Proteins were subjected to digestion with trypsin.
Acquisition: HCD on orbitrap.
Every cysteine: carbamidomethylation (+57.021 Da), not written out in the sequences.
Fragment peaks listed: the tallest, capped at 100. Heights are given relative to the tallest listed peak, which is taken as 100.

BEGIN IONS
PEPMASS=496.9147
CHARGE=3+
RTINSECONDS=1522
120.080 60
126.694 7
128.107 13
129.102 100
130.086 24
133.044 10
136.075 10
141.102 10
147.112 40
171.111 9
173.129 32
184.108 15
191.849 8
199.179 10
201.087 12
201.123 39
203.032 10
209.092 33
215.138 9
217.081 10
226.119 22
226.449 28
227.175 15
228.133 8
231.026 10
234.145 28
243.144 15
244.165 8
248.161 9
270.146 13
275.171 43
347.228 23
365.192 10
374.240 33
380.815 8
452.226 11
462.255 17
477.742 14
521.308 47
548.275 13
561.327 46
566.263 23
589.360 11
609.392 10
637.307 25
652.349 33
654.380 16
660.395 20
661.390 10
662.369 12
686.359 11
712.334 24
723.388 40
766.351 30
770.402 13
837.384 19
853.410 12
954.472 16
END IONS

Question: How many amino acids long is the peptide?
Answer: The peptide has 14 residues.

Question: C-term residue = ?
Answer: That is lysine (K).

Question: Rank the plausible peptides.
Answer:
1. NIHSNAEAMFVGAK (prob. 0.99)

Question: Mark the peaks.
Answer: y1-H2O (129.102) | immonium F (120.080) | y5 (521.308) | y3 (275.171) | y1 (147.112) | y7 (723.388) | y2-NH3 (201.123) | y4 (374.240) | y6 (652.349) | b7 (766.351) | b6 (637.307) | y1-NH3 (130.086) | b5 (566.263) | b8 (837.384) | int. AE (201.087) | b4 (452.226) | b3 (365.192) | b2 (228.133)

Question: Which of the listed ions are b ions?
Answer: b2, b3, b4, b5, b6, b7 and b8.

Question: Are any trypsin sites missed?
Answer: Missed sites: 0.

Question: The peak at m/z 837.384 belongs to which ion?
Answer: You are looking at b8 at m/z 837.384, which corresponds to the first 8 residues (NIHSNAEA), charge 1+.

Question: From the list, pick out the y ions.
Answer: y1, y3, y4, y5, y6 and y7.